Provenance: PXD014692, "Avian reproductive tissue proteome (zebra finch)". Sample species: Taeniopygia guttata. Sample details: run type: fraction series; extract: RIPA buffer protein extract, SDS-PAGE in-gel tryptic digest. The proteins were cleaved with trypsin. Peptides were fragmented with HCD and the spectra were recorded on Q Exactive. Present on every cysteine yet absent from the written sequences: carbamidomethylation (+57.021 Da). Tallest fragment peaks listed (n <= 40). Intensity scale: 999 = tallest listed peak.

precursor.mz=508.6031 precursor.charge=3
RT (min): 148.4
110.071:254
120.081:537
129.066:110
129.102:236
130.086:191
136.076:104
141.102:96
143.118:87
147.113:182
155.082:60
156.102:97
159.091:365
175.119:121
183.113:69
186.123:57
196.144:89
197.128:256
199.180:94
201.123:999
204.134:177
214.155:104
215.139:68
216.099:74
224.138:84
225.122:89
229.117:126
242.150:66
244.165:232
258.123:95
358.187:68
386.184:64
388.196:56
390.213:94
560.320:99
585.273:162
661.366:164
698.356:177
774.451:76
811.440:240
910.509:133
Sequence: DIGAAWVILGHSER, probable, 90%
Elemental formula: C68H106N20O20 | Theoretical neutral mass: 1522.7892 Da | Mass error: -1.2 ppm | Bond coverage: 6 of 13 | Precursor neutral mass: 1522.787 Da | Order taken from the database: D1-I2, G3-W6, G10-E13
Annotation: 201.12 a2; 159.09 imm(W); 110.07 imm(H); 811.44 y7; 698.36 y6; 585.27 y5; 910.51 y8; 229.12 b2; 175.12 y1; 242.15 IGA internal; 386.18 GAAW internal